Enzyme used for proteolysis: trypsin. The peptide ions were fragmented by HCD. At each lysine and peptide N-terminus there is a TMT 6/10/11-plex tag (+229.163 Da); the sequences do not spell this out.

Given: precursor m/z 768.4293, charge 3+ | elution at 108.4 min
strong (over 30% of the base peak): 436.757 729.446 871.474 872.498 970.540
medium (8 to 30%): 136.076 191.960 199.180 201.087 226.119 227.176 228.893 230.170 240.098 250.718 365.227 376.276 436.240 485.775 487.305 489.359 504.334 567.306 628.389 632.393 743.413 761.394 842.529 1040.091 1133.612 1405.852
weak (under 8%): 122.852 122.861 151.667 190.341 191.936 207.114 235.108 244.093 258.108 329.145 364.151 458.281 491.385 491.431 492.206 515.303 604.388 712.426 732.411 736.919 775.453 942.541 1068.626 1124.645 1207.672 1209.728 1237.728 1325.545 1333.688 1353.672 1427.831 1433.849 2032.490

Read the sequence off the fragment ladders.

Precursor at m/z 768.4293 and 3+, hence neutral mass 2302.266 Da.

Starting from water plus a proton (19.018), the y series reads from the C-terminus:
y1 376.276: +357.258 = K(+229.16)
y2 504.334: +128.058 = Q
y3 632.393: +128.059 = Q
y4 729.446: +97.053 = P
y5 842.529: +113.083 = L/I
Mass difference, last y ion to MH+: 1460.74 = residues left unassigned

b series (read from the N-terminus; start 1.007, a proton):
b2 458.281: +457.274 = a gap that may be D + L/I, or E + V, or M + P, after taking off the terminal +229.16 (this step gives no order)
b3 515.303: +57.022 = G
b4 628.389: +113.086 = L/I
b5 743.413: +115.024 = D
b6 871.474: +128.061 = Q
b7 970.540: +99.066 = V
b8 1133.612: +163.072 = Y
b10 1333.688: +200.076 = a gap that may be A + E, or C + P (this step gives no order)

Joining the ladders at b 1333.688 and y 842.529: 128.06 = Q

Together the steps give <457.274>GLDQVY<200.076>QLPQQK, with each open stretch written as its mass. L stands for leucine or isoleucine, which have the same mass.

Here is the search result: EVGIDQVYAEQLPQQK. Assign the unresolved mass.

(+229.16)-EV weighs 457.274, for the gap of 457.274.
AE weighs 200.080, for the gap of 200.076.
The whole peptide comes to 2302.257 Da, against 2302.266 measured.

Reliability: 0.99
Ion assignments: [(376.276, "y1"), (504.334, "y2"), (632.393, "y3"), (729.446, "y4"), (365.227, "y4(2+)"), (842.529, "y5"), (458.281, "b2"), (515.303, "b3"), (628.389, "b4"), (743.413, "b5"), (871.474, "b6"), (970.540, "b7"), (1133.612, "b8"), (1333.688, "b10"), (712.426, "y4-NH3"), (487.305, "a3"), (942.541, "a7"), (201.087, "internal AE"), (207.114, "internal YA-CO"), (226.119, "internal PQ"), (235.108, "internal YA"), (240.098, "internal EQ-H2O"), (244.093, "internal DQ"), (258.108, "internal EQ"), (329.145, "internal AEQ"), (364.151, "internal YAE"), (492.206, "internal YAEQ"), (136.076, "imm Y"), (230.170, "cleaved tag")]